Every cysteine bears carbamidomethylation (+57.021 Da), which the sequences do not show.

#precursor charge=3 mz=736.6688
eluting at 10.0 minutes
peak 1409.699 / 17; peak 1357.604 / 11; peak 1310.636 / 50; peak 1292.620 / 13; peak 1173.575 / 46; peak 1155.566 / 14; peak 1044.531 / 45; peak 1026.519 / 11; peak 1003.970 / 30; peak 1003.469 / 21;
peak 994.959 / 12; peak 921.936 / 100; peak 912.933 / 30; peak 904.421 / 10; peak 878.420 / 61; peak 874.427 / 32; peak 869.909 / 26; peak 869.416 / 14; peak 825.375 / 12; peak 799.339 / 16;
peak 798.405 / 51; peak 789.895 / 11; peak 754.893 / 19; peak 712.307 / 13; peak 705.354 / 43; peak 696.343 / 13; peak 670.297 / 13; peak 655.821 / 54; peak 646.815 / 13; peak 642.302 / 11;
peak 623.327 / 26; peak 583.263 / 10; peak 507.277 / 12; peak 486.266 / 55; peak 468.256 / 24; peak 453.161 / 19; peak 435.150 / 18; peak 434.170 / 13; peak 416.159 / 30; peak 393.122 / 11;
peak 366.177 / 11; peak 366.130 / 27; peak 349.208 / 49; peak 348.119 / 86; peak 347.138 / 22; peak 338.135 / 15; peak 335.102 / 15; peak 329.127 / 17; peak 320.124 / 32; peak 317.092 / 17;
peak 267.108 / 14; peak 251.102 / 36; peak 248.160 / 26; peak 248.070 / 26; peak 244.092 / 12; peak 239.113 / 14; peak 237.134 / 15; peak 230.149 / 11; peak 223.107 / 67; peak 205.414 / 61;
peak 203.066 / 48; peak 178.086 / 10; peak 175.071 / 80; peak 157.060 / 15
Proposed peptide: N[Deamidated]SYSCSVVHEGLHNHHTTK (confidence 95%)
PTMs: deamidation on N1; Formula: C92H138N30O32S; Share of listed intensity explained: 84%; Measured neutral mass: 2206.985 Da
Assignments:
m/z 175.071: a2
m/z 203.066: b2
m/z 223.107: internal SY-CO
m/z 230.149: y2-H2O
m/z 237.134: internal VH
m/z 239.113: internal HT
m/z 248.070: internal SC
m/z 248.160: y2
m/z 251.102: internal SY
m/z 267.108: internal HE
m/z 317.092: internal SCS-H2O
m/z 329.127: internal CSV-H2O
m/z 335.102: internal SCS
m/z 338.135: a3
m/z 347.138: internal CSV
m/z 348.119: b3-H2O
m/z 349.208: y3
m/z 366.130: b3
m/z 366.177: internal VHE
m/z 434.170: internal SCSV
m/z 435.150: b4-H2O
m/z 453.161: b4
m/z 468.256: y4-H2O
m/z 486.266: y4
m/z 623.327: y5
m/z 646.815: y11-H2O²⁺
m/z 655.821: y11²⁺
m/z 696.343: y12-H2O²⁺
m/z 705.354: y12²⁺
m/z 754.893: y13²⁺
m/z 789.895: y14-NH3²⁺
m/z 798.405: y14²⁺
m/z 869.416: y15-H2O²⁺
m/z 869.909: y15-NH3²⁺
m/z 874.427: y7
m/z 878.420: y15²⁺
m/z 912.933: y16-H2O²⁺
m/z 921.936: y16²⁺
m/z 994.959: y17-NH3²⁺
m/z 1003.469: y17²⁺
m/z 1003.970: y17²⁺ 13C
m/z 1026.519: y9-H2O
m/z 1044.531: y9
m/z 1155.566: y10-H2O
m/z 1173.575: y10
m/z 1292.620: y11-H2O
m/z 1310.636: y11
m/z 1409.699: y12

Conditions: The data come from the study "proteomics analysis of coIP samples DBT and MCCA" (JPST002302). Material from Mus musculus was analysed. The digestion used trypsin. Note that the data were acquired on Q Exactive with HCD fragmentation.